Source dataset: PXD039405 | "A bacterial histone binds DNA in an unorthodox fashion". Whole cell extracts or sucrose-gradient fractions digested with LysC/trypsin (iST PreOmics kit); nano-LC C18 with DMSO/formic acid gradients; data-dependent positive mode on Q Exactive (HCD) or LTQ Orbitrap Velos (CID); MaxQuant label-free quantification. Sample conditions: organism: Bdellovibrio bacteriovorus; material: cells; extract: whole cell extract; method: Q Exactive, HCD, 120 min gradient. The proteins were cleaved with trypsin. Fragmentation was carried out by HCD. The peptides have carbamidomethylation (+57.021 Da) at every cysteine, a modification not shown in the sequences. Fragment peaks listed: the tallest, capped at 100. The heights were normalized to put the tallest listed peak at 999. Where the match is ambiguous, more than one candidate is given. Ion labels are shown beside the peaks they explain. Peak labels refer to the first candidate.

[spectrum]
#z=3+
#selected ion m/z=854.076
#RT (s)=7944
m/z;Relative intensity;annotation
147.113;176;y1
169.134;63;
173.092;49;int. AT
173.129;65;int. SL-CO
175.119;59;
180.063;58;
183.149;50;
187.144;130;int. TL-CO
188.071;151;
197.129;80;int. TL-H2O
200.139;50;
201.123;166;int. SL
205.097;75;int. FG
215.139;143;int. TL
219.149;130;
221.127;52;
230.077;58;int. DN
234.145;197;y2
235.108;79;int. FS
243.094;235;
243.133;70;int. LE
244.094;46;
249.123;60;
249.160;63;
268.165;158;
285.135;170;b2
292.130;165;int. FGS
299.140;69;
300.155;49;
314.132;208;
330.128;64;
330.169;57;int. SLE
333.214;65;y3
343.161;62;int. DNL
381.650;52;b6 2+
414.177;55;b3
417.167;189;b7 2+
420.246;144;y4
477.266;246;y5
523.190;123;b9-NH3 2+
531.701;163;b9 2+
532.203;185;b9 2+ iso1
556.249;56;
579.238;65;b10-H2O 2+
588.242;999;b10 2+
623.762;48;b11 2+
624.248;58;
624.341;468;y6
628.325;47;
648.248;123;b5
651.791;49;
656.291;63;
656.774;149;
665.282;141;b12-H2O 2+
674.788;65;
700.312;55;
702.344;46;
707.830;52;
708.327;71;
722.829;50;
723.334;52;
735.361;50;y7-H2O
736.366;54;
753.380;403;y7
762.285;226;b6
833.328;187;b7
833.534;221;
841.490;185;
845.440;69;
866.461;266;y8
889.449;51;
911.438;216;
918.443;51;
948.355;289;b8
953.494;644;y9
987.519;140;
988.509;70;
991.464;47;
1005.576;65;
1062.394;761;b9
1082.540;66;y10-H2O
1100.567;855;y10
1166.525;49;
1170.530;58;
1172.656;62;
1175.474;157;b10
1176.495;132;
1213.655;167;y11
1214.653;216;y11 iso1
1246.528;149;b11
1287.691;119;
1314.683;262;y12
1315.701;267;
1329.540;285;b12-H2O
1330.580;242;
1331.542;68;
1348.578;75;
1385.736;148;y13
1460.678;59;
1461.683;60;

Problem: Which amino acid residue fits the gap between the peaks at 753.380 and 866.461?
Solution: The observed gap, 113.081, agrees with the residue mass of leucine or isoleucine (L/I), 113.084.

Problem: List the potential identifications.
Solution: HFESM[Oxidation]NADNLATLFSLEFGSVSK
Confidence: 0.99
Other candidates: none

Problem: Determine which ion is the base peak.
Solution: m/z 588.242 is due to b10 2+, that is, the first 10 residues (HFESMNADNL), charge 2+.

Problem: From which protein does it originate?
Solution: Porin (Bd0574, Q6MQA4, Bdellovibrio bacteriovorus), residues 250 to 272.

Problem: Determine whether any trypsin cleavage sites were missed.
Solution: Count: 0.